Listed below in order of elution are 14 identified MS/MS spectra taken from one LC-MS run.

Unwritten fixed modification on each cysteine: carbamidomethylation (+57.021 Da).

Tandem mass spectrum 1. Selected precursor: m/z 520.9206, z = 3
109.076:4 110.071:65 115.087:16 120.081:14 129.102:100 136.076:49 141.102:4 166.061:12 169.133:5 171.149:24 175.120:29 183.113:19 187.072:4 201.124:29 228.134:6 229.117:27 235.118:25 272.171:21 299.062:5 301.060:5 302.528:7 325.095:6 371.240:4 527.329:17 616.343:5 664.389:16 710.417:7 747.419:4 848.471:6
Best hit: LDAGYETM[+15.9949]HGVVPR [fairly high, 90%]
Mass error: -0.2 ppm
Bond coverage: 6 of 13
Neutral mass: 1559.740 Da
Fragment matches:
- 110.071: Imm-H
- 136.076: Imm-Y
- 201.124: a(2)
- 175.120: y(1)
- 229.117: b(2)
- 272.171: y(2)
- 527.329: y(5)
- 664.389: y(6)
- 848.471: y(8)-CH4SO
- 371.240: y(3)
- 187.072: DA internal

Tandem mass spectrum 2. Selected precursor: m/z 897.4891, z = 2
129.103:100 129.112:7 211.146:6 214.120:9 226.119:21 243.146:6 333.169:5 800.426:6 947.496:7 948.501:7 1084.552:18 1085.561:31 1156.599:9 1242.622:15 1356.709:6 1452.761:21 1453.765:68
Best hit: VNKPLSAHFEAAGVTPR [fairly high, 90%]
Mass error: +2.9 ppm
Bond coverage: 6 of 16
Neutral mass: 1792.964 Da
Fragment matches:
- 1452.761: y(14)
- 1084.552: y(10)
- 1242.622: y(12)
- 214.120: b(2)
- 948.501: y(9) M+1
- 947.496: y(9)
- 129.112: Imm-R
- 800.426: y(8)

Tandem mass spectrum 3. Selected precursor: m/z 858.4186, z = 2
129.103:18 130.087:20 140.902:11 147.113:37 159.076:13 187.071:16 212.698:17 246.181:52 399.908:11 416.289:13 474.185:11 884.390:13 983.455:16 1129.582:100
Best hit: DAETGLPKEDEDGIVK [fairly high, 90%]
Mass error: -2.0 ppm
Bond coverage: 6 of 15
Neutral mass: 1714.823 Da
Fragment matches:
- 1129.582: y(10)
- 246.181: y(2)
- 147.113: y(1)
- 130.087: y(1)-NH3
- 129.103: y(1)-H2O
- 187.071: b(2)
- 159.076: a(2)
- 416.289: y(4)
- 474.185: b(5)

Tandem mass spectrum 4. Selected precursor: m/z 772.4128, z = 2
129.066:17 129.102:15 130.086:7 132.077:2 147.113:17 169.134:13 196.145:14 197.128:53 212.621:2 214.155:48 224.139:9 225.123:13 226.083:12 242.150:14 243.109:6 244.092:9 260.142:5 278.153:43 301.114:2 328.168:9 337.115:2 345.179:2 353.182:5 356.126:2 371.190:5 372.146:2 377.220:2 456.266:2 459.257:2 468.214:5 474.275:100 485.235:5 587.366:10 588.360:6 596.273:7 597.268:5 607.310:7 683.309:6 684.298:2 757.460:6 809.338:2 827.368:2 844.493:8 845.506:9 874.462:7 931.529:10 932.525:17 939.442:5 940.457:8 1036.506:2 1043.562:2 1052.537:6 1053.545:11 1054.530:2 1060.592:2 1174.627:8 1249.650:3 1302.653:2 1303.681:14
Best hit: QIENQSSGIIPVMK [high, 99%]
Mass error: +2.2 ppm
Bond coverage: 11 of 13
Neutral mass: 1542.811 Da
Fragment matches:
- 474.275: y(4)
- 197.128: PV internal
- 214.155: a(2)
- 278.153: y(2)
- 147.113: y(1)
- 129.102: y(1)-H2O
- 242.150: b(2)
- 169.134: PV-CO internal
- 225.123: b(2)-NH3
- 226.083: EN-H2O internal
- 587.366: y(5)
- 931.529: y(9)
- 224.139: b(2)-H2O
- 244.092: EN internal
- 328.168: PVM internal
- 844.493: y(8)
- 130.086: y(1)-NH3
- 596.273: b(5)-NH3
- 243.109: NQ internal
- 1052.537: b(10)-H2O
- 757.460: y(7)
- 683.309: b(6)-NH3
- 371.190: b(3)
- 939.442: b(9)-H2O
- 468.214: b(4)-NH3
- 485.235: b(4)
- 260.142: y(2)-H2O
- 353.182: b(3)-H2O
- 1249.650: b(12)-NH3
- 1302.653: y(12)
- 377.220: y(3)
- 456.266: y(4)-H2O
- 345.179: SSGI internal

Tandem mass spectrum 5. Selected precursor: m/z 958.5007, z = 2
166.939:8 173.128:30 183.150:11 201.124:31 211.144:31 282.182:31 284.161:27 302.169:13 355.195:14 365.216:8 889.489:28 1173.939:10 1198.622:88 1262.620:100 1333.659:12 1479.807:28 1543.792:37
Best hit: TVTAPLAPEM[+15.9949]PVAGYQVR [fairly high, 90%]
Mass error: -0.3 ppm
Bond coverage: 6 of 17
Neutral mass: 1914.987 Da
Fragment matches:
- 1262.620: y(11)
- 1198.622: y(11)-CH4SO
- 1543.792: y(14)
- 211.144: PL internal
- 282.182: APL internal
- 201.124: b(2)
- 173.128: a(2)
- 889.489: y(8)
- 284.161: b(3)-H2O
- 355.195: b(4)-H2O
- 302.169: b(3)
- 1333.659: y(12)
- 183.150: PL-CO internal

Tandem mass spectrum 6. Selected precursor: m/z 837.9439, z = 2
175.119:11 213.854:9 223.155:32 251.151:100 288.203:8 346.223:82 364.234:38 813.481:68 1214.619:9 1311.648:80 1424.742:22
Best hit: HLLPGNDDPSVIELR [fairly high, 90%]
Mass error: -0.3 ppm
Bond coverage: 5 of 14
Neutral mass: 1673.873 Da
Fragment matches:
- 251.151: b(2)
- 346.223: b(3)-H2O
- 1311.648: y(12)
- 813.481: y(7)
- 364.234: b(3)
- 223.155: a(2)
- 1424.742: y(13)
- 175.119: y(1)
- 288.203: y(2)

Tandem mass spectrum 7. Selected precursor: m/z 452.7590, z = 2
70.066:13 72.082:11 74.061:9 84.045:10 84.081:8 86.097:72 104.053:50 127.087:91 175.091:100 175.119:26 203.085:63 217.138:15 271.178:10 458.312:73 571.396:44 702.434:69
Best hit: AMMIGLLR [high, 99%]
Mass error: +0.0 ppm
Bond coverage: 4 of 7
Neutral mass: 903.503 Da
Fragment matches:
- 175.091: a(2)
- 458.312: y(4)
- 86.097: Imm-L/I
- 702.434: y(6)
- 203.085: b(2)
- 104.053: Imm-M
- 571.396: y(5)
- 175.119: y(1)
- 271.178: y(2)-NH3

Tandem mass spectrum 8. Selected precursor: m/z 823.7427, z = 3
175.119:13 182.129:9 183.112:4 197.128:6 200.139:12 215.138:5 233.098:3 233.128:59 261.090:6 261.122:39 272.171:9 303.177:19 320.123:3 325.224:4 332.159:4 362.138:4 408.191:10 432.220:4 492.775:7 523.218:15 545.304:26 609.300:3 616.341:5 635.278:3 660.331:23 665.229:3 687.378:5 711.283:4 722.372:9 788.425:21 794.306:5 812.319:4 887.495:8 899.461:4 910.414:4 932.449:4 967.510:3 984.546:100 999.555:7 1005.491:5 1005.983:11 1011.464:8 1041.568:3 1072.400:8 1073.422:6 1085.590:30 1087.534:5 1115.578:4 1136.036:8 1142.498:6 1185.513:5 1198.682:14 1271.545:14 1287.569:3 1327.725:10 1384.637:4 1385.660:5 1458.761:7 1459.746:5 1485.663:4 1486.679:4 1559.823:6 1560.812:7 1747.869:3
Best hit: KAPYFDGMTMELTPVKDIEGAR [high, 99%]
Mass error: -0.7 ppm
Bond coverage: 16 of 21
Neutral mass: 2468.206 Da
Fragment matches:
- 984.546: y(9)
- 233.128: PY-CO internal
- 261.122: PY internal
- 1085.590: y(10)
- 545.304: y(5)
- 660.331: y(6)
- 788.425: y(7)
- 303.177: y(3)
- 523.218: PYFD internal
- 1198.682: y(11)
- 1271.545: b(11)
- 175.119: y(1)
- 200.139: b(2)
- 1327.725: y(12)
- 408.191: PYF internal
- 182.129: b(2)-H2O
- 887.495: y(8)
- 1011.464: b(9)
- 1458.761: y(13)
- 492.775: y(9)++
- 197.128: PV internal
- 1142.498: b(10)
- 261.090: ME internal
- 1559.823: y(14)
- 1005.491: y(18)++
- 215.138: LT internal
- 325.224: PVK internal
- 432.220: y(4)
- 910.414: b(8)
- 711.283: PYFDGM internal
- 1384.637: b(12)
- 1486.679: b(13) M+1
- 183.112: b(2)-NH3
- 1485.663: b(13)
- 362.138: TME internal
- 332.159: APY internal
- 320.123: FDG internal
- 1747.869: y(16)
- 967.510: y(9)-NH3
Probably co-isolated: HIDTAAIYGNEEGVGAAIASSGIPR [z=3] - y(2) 272.171, b(6) 609.300, y(6) 616.341, y(7) 687.378, y(11) 999.555

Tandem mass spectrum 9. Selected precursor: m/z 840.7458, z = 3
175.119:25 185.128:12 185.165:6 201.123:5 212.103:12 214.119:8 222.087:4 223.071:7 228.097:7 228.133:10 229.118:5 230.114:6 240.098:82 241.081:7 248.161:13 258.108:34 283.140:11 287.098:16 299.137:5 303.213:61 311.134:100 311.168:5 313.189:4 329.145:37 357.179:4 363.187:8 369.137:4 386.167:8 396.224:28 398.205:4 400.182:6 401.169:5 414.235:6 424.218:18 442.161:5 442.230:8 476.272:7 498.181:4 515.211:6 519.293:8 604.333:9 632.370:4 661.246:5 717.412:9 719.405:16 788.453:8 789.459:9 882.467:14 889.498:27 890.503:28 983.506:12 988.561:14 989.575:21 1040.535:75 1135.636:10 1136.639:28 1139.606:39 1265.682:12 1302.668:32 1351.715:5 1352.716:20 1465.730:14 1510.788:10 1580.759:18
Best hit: EQAIVNGDIDYYVGTYSITDKR [high, 99%]
Mass error: -1.0 ppm
Bond coverage: 15 of 21
Neutral mass: 2519.216 Da
Fragment matches:
- 311.134: b(3)-H2O
- 240.098: b(2)-H2O
- 1040.535: y(9)
- 303.213: y(2)
- 1139.606: y(10)
- 329.145: b(3)
- 258.108: b(2)
- 1302.668: y(11)
- 175.119: y(1)
- 424.218: b(4)-H2O
- 1580.759: y(13)
- 287.098: NGD internal
- 719.405: y(6)
- 882.467: y(7)
- 1465.730: y(12)
- 185.128: AI internal
- 983.506: y(8)
- 214.119: VN internal
- 519.293: y(4)
- 386.167: VNGD internal
- 442.230: b(4)
- 241.081: b(2)-NH3
- 400.182: NGDI internal
- 230.114: a(2)
- 414.235: a(4)
- 229.118: DI internal
- 442.161: DYY internal
- 401.169: GDID internal
- 201.123: SI internal
- 313.189: QAI internal
- 632.370: y(5)
Probably co-isolated: VAGTSEFVTAIQLDTK [z=2] - b(3) 228.133, y(2) 248.161, y(3) 363.187, y(4) 476.272, y(5) 604.333, y(6) 717.412, y(7) 788.453, y(8) 889.498, y(9) 988.561, y(10) 1135.636, y(12) 1351.715

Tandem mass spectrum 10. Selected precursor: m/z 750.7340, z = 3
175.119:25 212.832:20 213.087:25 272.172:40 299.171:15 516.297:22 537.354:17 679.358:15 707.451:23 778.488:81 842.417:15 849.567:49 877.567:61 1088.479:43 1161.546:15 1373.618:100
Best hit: RAPIVLGAVPDTSMYYPLMR [fairly high, 90%]
Mass error: +4.5 ppm
Bond coverage: 9 of 19
Neutral mass: 2249.180 Da
Fragment matches:
- 1373.618: y(11)
- 778.488: b(8)
- 877.567: b(9)
- 849.567: a(9)
- 213.087: PD internal
- 175.119: y(1)
- 707.451: b(7)
- 516.297: y(4)
- 537.354: b(5)
- 679.358: y(5)
- 1161.546: y(9)
- 842.417: y(6)

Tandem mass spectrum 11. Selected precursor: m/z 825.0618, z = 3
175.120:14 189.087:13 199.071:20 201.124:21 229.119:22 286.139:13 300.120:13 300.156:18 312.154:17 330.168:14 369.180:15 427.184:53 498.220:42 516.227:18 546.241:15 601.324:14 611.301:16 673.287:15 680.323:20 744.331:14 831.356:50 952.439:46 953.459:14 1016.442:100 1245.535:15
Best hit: ESLDAIGIDTTLDIGQSASM[+15.9949]YEK [fairly high, 90%]
Mass error: +2.3 ppm
Bond coverage: 6 of 22
Neutral mass: 2472.164 Da
Fragment matches:
- 1016.442: y(9)
- 427.184: b(4)-H2O
- 831.356: y(7)
- 952.439: y(9)-CH4SO
- 498.220: b(5)-H2O
- 229.119: LD internal
- 201.124: SL internal
- 680.323: y(6)-CH4SO
- 199.071: b(2)-H2O
- 516.227: b(5)
- 300.156: LDA internal
- 312.154: b(3)-H2O
- 611.301: b(6)-H2O
- 673.287: y(5)
- 744.331: y(6)
- 330.168: b(3)
- 189.087: a(2)
- 286.139: GID internal

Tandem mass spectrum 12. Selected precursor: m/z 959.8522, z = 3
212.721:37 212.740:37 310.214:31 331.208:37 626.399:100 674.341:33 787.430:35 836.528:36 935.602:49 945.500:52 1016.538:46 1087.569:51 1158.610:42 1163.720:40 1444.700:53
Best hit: RLATLAPLVLDAAQNGDAAASAIVDEGVR [fairly high, 90%]
Mass error: -0.3 ppm
Bond coverage: 12 of 28
Neutral mass: 2876.535 Da
Fragment matches:
- 626.399: b(6)
- 1444.700: y(15)
- 945.500: y(9)
- 1087.569: y(11)
- 935.602: b(9)
- 1016.538: y(10)
- 1158.610: y(12)
- 1163.720: b(11)
- 331.208: y(3)
- 836.528: b(8)
- 787.430: y(7)
- 674.341: y(6)
- 310.214: PLV internal

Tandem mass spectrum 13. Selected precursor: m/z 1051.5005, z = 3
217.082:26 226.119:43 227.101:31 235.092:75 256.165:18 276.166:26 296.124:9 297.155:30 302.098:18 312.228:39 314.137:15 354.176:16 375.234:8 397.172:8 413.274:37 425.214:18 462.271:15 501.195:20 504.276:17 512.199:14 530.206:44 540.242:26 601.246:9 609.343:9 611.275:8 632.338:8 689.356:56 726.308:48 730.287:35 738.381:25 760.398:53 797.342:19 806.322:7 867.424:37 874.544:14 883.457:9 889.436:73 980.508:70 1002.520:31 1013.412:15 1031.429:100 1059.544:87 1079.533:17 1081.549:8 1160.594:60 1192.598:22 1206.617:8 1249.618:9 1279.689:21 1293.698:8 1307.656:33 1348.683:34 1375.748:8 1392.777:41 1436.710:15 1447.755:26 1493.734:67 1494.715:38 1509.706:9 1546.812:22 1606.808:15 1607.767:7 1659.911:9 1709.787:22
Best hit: VIVTPPPGLFEELPESTDAEPQAGADADASE [fairly high, 90%]
Mass error: +2.4 ppm
Bond coverage: 8 of 30
Neutral mass: 3151.480 Da
Fragment matches:
- 1031.429: y(11)
- 235.092: y(2)
- 530.206: PESTD internal
- 1392.777: b(13)
- 312.228: b(3)
- 413.274: b(4)
- 297.155: PQA internal
- 540.242: PQAGAD internal
- 217.082: y(2)-H2O
- 1279.689: b(12)
- 302.098: DAD internal
- 425.214: PQAGA internal
- 354.176: PQAG internal
- 462.271: PPPGL internal
- 314.137: PES internal
- 1013.412: y(11)-H2O
- 874.544: b(9)
- 296.124: PES-H2O internal
- 601.246: PESTDA internal
- 609.343: PPPGLF internal
- 806.322: y(9)
Probably co-isolated: GLAQSLNEHEIGVVVLGEFTGIEAGQEVTR [z=3] - y(2) 276.166, y(3) 375.234, y(4) 504.276, y(5) 632.338, y(6) 689.356, y(7) 760.398, y(8) 889.436, y(9) 1002.520, y(10) 1059.544, y(11) 1160.594, b(11) 1192.598, b(12) 1249.618, y(12) 1307.656, b(13) 1348.683, b(14) 1447.755, b(15) 1546.812, y(15) 1606.808, b(16) 1659.911

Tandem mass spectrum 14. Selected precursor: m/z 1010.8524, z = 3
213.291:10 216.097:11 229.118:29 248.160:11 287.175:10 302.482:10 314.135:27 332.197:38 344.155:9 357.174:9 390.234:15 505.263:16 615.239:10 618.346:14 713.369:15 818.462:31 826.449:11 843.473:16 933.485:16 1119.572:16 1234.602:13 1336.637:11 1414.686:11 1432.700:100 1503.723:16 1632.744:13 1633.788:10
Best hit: ALFVNNALLSQAGVEAPTDWDSLLDAATK [fairly high, 90%]
Mass error: +0.3 ppm
Bond coverage: 12 of 28
Neutral mass: 3029.535 Da
Fragment matches:
- 1432.700: y(13)
- 332.197: b(3)
- 818.462: y(8)
- 229.118: VE internal
- 314.135: PTD internal
- 1503.723: y(14)
- 843.473: b(8)
- 505.263: y(5)
- 933.485: y(9)
- 1119.572: y(10)
- 390.234: y(4)
- 713.369: b(7)-NH3
- 618.346: y(6)
- 1234.602: y(11)
- 248.160: y(2)
- 826.449: b(8)-NH3
- 216.097: SQ internal
- 1414.686: y(13)-H2O
- 615.239: PTDWD internal
- 344.155: SQAG internal

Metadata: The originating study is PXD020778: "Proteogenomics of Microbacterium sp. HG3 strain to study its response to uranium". Sampled organism(s): Microbacterium sp. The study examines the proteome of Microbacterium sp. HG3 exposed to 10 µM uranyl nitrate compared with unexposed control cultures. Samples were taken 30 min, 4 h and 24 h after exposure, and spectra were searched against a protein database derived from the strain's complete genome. Sample details: strain: HG3. Proteolysis: trypsin. Note that the instrument was Q Exactive HF.